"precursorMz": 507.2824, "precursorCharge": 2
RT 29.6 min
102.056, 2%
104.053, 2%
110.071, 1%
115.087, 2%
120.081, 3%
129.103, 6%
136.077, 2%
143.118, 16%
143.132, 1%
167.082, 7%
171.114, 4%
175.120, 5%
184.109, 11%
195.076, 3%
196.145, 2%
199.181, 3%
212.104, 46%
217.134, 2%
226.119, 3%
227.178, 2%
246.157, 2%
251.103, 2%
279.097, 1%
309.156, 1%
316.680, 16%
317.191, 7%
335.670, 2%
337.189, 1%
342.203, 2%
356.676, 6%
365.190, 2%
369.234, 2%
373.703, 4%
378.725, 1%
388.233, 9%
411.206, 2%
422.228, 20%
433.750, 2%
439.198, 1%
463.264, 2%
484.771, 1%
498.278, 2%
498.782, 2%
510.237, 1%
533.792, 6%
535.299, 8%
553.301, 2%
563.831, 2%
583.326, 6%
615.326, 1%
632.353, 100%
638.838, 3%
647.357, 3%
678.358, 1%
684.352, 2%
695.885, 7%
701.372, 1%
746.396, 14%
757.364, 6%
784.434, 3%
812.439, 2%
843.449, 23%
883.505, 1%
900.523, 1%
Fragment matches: {"F immonium": 120.08, "a2": 143.12, "b2": 171.11, "y1": 175.12, "int(PN-CO)": 184.11, "int(PN)": 212.10, "y2": 246.16, "int(PNP)": 309.16, "y6(2+)": 316.68, "y3": 317.19, "y7-NH3(2+)": 365.19, "y7(2+)": 373.70, "y4": 388.23, "y8(2+)": 422.23, "precursor-H2O(2+)": 498.28, "precursor-H2O(2+) iso1": 498.78, "y5": 535.30, "y6-NH3": 615.33, "y6": 632.35, "y7": 746.40, "y8": 843.45}
ID: GLPNPFAAAR
Confidence: 99%
Other candidates: n/a
Modifications: none
Formula: C46H72N14O12
Cleavages seen: 8 of 9
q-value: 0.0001

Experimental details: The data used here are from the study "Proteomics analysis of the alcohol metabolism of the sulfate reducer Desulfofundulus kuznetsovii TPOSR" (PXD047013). The analysed material came from Desulfofundulus sp. TPOSR. The sample: strain: TPOSR (DSM 110707); genome: GCF_011393055.1; material: cells; treatment: lactate (20 mM) as electron donor; time: mid-exponential phase. The peptides come from proteins digested with trypsin. The fragmentation method was HCD, and the measurements were made on Orbitrap Exploris 480.